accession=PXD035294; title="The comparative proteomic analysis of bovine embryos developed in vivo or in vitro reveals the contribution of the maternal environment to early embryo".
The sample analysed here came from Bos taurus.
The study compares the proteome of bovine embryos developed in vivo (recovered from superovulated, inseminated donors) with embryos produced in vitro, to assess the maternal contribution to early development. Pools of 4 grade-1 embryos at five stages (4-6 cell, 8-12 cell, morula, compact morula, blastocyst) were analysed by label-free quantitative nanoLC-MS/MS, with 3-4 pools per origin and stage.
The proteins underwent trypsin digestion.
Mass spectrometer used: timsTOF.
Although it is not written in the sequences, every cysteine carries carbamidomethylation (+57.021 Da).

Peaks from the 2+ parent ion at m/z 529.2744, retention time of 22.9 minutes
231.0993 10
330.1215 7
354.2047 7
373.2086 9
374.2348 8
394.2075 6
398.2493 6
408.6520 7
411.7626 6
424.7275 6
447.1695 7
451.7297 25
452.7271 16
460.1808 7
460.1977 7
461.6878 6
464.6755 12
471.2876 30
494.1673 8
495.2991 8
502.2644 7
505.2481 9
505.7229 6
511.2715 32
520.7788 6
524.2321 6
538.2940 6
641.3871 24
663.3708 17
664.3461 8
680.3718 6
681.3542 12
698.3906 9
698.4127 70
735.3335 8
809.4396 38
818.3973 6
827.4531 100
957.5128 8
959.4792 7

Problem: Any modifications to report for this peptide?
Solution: No modification to report.

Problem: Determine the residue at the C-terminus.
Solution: Lysine [K].

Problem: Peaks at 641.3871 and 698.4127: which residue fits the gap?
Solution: With a residue mass of 57.0215, glycine (G) matches the gap of 57.0256.

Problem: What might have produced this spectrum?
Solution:
1) TEEGLGPNIK (prob. 0.99)

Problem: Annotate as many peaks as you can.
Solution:
374.2348 → y3
471.2876 → y4
641.3871 → y6
698.4127 → y7
809.4396 → y8-18
827.4531 → y8

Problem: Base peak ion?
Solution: At m/z 827.4531 the ion is y8, which denotes the last 8 residues (EGLGPNIK), charge 1+.

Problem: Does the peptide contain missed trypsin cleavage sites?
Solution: The peptide contains none.

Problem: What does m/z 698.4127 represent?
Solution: Ion y7 is the peak at m/z 698.4127: the last 7 residues (GLGPNIK), charge 1+.

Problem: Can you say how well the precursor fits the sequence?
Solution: -10.3 ppm, based on a calculated m/z of 529.2798.